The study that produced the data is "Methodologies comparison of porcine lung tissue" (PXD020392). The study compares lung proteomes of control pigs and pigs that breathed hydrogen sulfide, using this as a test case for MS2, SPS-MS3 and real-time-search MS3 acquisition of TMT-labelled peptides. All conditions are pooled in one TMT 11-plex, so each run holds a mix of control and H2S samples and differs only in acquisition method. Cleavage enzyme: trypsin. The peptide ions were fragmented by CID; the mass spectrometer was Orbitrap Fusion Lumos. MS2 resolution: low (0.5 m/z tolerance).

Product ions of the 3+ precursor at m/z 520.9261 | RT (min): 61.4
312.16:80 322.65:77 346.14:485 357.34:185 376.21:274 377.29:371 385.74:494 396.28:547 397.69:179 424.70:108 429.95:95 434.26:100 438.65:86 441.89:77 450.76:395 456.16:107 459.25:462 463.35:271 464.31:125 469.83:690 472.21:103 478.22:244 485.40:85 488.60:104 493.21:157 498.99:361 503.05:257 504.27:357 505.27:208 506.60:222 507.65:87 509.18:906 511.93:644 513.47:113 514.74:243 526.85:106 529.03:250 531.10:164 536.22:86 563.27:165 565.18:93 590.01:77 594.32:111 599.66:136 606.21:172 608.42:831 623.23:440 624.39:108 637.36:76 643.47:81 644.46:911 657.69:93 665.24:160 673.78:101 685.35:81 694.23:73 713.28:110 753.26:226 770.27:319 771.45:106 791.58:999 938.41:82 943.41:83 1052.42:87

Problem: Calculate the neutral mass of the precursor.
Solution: The m/z less the proton mass (1.00728), all multiplied by 3, is 1559.756 Da.

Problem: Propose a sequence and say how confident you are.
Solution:
#1 [TMT6plex]-GEDIFFNYGNR, 99%

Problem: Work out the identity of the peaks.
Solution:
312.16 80 y5++
322.65 77 b4++
346.14 485 y3
357.34 185 unassigned
376.21 274 unassigned
377.29 371 unassigned
385.74 494 y6++
396.28 547 b5++
397.69 179 unassigned
424.70 108 unassigned
429.95 95 unassigned
434.26 100 unassigned
438.65 86 unassigned
441.89 77 unassigned
450.76 395 unassigned
456.16 107 unassigned
459.25 462 y7++
463.35 271 unassigned
464.31 125 unassigned
469.83 690 b6++
472.21 103 unassigned
478.22 244 unassigned
485.40 85 unassigned
488.60 104 unassigned
493.21 157 unassigned
498.99 361 unassigned
503.05 257 unassigned
504.27 357 unassigned
505.27 208 unassigned
506.60 222 unassigned
507.65 87 unassigned
509.18 906 y4
511.93 644 unassigned
513.47 113 unassigned
514.74 243 unassigned
526.85 106 b7++
529.03 250 unassigned
531.10 164 unassigned
536.22 86 unassigned
563.27 165 unassigned
565.18 93 unassigned
590.01 77 unassigned
594.32 111 unassigned
599.66 136 unassigned
606.21 172 y5-NH3
608.42 831 b8++
623.23 440 y5
624.39 108 y5 13C
637.36 76 unassigned
643.47 81 unassigned
644.46 911 unassigned
657.69 93 unassigned
665.24 160 unassigned
673.78 101 unassigned
685.35 81 unassigned
694.23 73 b10++
713.28 110 unassigned
753.26 226 y6-NH3
770.27 319 y6
771.45 106 y6 13C
791.58 999 unassigned
938.41 82 b6
943.41 83 unassigned
1052.42 87 b7

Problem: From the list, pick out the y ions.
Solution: y3, y4, y5, y6 and y7.